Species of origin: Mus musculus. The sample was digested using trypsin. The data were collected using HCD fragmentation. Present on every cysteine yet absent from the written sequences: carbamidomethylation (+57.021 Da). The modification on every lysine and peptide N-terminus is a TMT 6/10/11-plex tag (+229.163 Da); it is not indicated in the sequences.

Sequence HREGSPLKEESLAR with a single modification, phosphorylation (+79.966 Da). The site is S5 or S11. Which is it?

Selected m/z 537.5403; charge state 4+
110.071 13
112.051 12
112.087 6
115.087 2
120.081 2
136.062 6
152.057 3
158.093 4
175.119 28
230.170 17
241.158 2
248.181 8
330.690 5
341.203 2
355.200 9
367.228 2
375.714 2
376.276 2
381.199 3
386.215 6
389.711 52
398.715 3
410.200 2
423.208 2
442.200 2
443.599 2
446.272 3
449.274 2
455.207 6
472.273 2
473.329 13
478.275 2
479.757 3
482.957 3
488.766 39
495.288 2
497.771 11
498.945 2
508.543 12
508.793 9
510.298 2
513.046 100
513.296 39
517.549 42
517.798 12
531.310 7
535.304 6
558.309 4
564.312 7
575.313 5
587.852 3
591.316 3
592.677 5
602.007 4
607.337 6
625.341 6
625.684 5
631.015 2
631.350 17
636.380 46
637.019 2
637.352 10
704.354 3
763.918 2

Ion evidence (y7²⁺ at 531.310, y5 at 575.313 and y9²⁺ at 636.380) fits S5, not S11. With the modification at S5, the peptide reads HREGS[Phospho]PLKEESLAR.

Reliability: 99%
Labelled peaks:
ion	m/z
imm H	110.071
imm R-NH3	112.087
y1-NH3	158.093
y1	175.119
intact tag	230.170
b4²⁺	355.200
b1	367.228
b5-H3PO4²⁺	389.711
y4	446.272
parent-H3PO4⁴⁺	513.046
parent-H3PO4⁴⁺ isotope	513.296
y7²⁺	531.310
y5	575.313
y8²⁺	587.852
y9²⁺	636.380
y6	704.354
y12-H3PO4²⁺	763.918